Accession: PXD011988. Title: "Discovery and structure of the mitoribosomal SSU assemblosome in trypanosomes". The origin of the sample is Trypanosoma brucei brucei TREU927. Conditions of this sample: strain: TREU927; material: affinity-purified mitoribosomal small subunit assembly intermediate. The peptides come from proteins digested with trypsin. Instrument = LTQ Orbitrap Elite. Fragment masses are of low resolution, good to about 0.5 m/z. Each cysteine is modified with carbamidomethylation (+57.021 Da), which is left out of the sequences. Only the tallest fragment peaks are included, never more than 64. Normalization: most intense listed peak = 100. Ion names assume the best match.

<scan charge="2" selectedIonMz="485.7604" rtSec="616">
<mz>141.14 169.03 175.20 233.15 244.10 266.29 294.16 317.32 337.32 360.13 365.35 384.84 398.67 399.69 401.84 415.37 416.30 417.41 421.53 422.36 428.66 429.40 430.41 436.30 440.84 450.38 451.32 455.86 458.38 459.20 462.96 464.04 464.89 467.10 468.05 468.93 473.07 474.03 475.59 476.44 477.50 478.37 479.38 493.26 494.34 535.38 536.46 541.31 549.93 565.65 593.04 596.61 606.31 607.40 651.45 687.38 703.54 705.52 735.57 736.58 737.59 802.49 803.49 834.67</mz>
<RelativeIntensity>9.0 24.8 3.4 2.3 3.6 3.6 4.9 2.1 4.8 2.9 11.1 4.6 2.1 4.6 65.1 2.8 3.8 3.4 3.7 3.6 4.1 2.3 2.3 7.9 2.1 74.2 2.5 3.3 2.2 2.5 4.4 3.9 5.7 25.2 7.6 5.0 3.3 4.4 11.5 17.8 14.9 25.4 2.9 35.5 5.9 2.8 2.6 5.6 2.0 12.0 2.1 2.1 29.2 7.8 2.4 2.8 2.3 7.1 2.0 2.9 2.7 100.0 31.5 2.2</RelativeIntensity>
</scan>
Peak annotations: y1+ (175.20); y3+ (436.30); y4+ (493.26); y5+ (606.31); y6+ (705.52); y7+ (802.49); y7++ (401.84); y8++ (450.38); b2+ (169.03); b3+ (266.29); b4+ (365.35); b5+ (478.37); b6+ (535.38); y6-H2O+ (687.38); a2+ (141.14); a4+ (337.32); b5+ iso1 (479.38); y4+ iso1 (494.34); y5+ iso1 (607.40); y7+ iso1 (803.49)
Hits:
#1 APPVIGCTR, probability 0.99
Modifications: only the fixed ones
Formula: C41H71N13O12S
Precursor error: -0.3 ppm
Share of listed intensity explained: 68%
From protein: 50S ribosomal protein L17, putative (Tb08.11J15.1100, Q57YI7)
Position in protein: 12-20
Species: Trypanosoma brucei
Precursor neutral mass: 969.506 Da
Order not shown by the fragments: C7-T8